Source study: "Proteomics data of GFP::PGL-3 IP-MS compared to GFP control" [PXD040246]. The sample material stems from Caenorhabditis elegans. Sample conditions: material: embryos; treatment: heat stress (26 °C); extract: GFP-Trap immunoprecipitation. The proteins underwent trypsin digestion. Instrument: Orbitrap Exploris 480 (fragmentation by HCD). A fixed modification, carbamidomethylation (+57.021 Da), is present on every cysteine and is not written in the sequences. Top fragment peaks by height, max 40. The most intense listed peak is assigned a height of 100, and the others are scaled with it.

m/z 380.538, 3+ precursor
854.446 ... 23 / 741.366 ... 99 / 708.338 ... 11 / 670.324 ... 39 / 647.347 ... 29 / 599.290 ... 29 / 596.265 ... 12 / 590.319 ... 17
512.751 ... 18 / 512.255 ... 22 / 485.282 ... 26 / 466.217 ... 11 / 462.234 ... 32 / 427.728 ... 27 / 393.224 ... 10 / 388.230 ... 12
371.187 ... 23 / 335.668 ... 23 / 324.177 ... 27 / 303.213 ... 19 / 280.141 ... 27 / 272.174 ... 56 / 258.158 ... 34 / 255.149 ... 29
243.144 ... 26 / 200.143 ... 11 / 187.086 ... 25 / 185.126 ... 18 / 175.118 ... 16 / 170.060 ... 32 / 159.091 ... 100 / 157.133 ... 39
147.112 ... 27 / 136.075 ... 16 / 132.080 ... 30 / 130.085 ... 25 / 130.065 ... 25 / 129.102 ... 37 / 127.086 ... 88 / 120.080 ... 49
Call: VWLAAHWEK
Chance of being right: 0.99
Modifications: none | Molecular formula: C56H78N14O12 | Theoretical neutral mass: 1138.5924 Da | Intensity explained: 53% | Backbone bonds with an ion: 6 of 8 | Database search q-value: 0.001 | Measured neutral mass: 1138.592 Da
Assignments:
854.446 ... 23 <y7> / 741.366 ... 99 <y6> / 708.338 ... 11 <?> / 670.324 ... 39 <y5> / 647.347 ... 29 <?> / 599.290 ... 29 <y4> / 596.265 ... 12 <?> / 590.319 ... 17 <?>
512.751 ... 18 <?> / 512.255 ... 22 <y8-NH3(2+)> / 485.282 ... 26 <?> / 466.217 ... 11 <internal-AAHW> / 462.234 ... 32 <y3> / 427.728 ... 27 <y7(2+)> / 393.224 ... 10 <internal-LAAH> / 388.230 ... 12 <?>
371.187 ... 23 <y6(2+)> / 335.668 ... 23 <y5(2+)> / 324.177 ... 27 <?> / 303.213 ... 19 <?> / 280.141 ... 27 <internal-AAH> / 272.174 ... 56 <?> / 258.158 ... 34 <a2> / 255.149 ... 29 <?>
243.144 ... 26 <?> / 200.143 ... 11 <?> / 187.086 ... 25 <?> / 185.126 ... 18 <internal-LA> / 175.118 ... 16 <?> / 170.060 ... 32 <?> / 159.091 ... 100 <imm W> / 157.133 ... 39 <internal-LA-CO>
147.112 ... 27 <y1> / 136.075 ... 16 <?> / 132.080 ... 30 <?> / 130.085 ... 25 <y1-NH3> / 130.065 ... 25 <?> / 129.102 ... 37 <y1-H2O> / 127.086 ... 88 <?> / 120.080 ... 49 <?>